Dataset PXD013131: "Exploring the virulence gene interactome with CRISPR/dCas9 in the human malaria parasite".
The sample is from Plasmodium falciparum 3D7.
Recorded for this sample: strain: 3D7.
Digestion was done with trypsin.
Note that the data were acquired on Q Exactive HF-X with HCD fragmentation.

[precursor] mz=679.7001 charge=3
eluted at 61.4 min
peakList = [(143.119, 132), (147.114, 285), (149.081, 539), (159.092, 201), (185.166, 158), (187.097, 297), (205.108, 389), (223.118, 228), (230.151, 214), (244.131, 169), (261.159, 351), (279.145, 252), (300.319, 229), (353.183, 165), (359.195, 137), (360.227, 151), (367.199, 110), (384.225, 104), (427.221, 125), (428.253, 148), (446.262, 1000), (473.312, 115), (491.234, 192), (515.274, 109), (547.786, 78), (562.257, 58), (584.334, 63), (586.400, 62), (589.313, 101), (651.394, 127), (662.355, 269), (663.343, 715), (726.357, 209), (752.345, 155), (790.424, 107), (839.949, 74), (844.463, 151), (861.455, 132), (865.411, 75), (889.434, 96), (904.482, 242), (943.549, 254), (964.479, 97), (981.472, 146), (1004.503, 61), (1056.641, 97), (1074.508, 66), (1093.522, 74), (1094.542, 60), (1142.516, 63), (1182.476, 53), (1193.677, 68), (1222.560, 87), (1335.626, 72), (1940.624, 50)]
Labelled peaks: 147.114 (y1), 261.159 (y2), 360.227 (y3), 473.312 (y4), 586.400 (y5), 943.549 (y8), 1056.641 (y9), 1193.677 (y10), 839.949 (y14++), 904.482 (y15++), 230.151 (b2), 359.195 (b3), 981.472 (b8), 491.234 (b8++), 1094.542 (b9), 547.786 (b9++), 726.357 (b12++), 244.131 (y2-NH3)
Likeliest peptide: TKELNEEHIVEEILVNK (prob. 0.99)
Modifications: none
Theoretical neutral mass: 2036.0790 Da
Precursor error: -0.3 ppm
Intensity explained: 30%
Backbone bonds with an ion: 10 of 16
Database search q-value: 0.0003
From protein: Heat shock protein 90, putative (PF3D7_1118200, Q8III6)
Observed mass: 2036.078 Da
Stretches of unproven order: T1-K2, L4-E7, V10-E12